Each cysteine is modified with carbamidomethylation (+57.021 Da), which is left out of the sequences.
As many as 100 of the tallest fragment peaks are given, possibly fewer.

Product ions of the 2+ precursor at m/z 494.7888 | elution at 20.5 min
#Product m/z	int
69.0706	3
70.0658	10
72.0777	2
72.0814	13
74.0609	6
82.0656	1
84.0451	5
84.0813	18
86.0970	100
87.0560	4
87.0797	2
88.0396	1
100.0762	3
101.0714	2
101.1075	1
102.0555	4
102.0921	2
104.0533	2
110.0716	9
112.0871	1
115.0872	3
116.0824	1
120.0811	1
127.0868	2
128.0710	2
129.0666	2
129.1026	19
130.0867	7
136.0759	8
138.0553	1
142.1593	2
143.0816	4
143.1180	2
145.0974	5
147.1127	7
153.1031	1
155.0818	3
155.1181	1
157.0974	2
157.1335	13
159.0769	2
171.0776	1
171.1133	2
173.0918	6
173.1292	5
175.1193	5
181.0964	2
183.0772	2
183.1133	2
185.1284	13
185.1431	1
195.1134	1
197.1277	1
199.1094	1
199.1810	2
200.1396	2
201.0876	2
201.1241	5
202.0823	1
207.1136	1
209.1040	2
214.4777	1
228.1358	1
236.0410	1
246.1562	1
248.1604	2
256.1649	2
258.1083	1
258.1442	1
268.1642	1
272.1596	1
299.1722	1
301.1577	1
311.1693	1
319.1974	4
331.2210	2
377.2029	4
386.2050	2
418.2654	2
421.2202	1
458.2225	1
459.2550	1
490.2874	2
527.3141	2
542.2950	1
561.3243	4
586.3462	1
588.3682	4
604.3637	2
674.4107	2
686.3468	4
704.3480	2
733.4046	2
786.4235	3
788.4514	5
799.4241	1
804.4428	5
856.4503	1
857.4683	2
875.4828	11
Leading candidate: ISNLALTEK
Assignment confidence: 0.99
Theoretical neutral mass: 987.5601 Da
Mass error: +3.0 ppm
Bonds covered: 7 of 8
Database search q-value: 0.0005
Protein: Na/Pi-cotransporter II-like protein (ANACAC_02645, B0MGD4)
Location: 419-427
Organism: Anaerostipes caccae
Precursor neutral mass: 987.563 Da
Residues the ladder does not order: T7-E8
Fragment ions:
74.0609	Imm-T
84.0451	Imm-E-H2O
84.0813	Imm-K-NH3
86.0970	Imm-L/I
87.0560	Imm-N
101.1075	Imm-K
102.0555	Imm-E
129.1026	y1-H2O
130.0867	y1-NH3
147.1127	y1
173.1292	a2
183.1133	b2-H2O
201.1241	b2
258.1442	y2-H2O
272.1596	y5-H2O²⁺
299.1722	int(NLA)
377.2029	y3
386.2050	int(SNLA)
490.2874	y4
561.3243	y5
674.4107	y6
788.4514	y7
857.4683	y8-H2O
875.4828	y8

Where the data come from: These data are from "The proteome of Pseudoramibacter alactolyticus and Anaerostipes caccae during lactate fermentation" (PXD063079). The study's record names Anaerostipes caccae and Pseudoramibacter alactolyticus. Sample details: material: cells; time: mid-exponential phase. The proteins were cleaved with trypsin. Tandem mass spectra were obtained on Q Exactive by means of HCD fragmentation.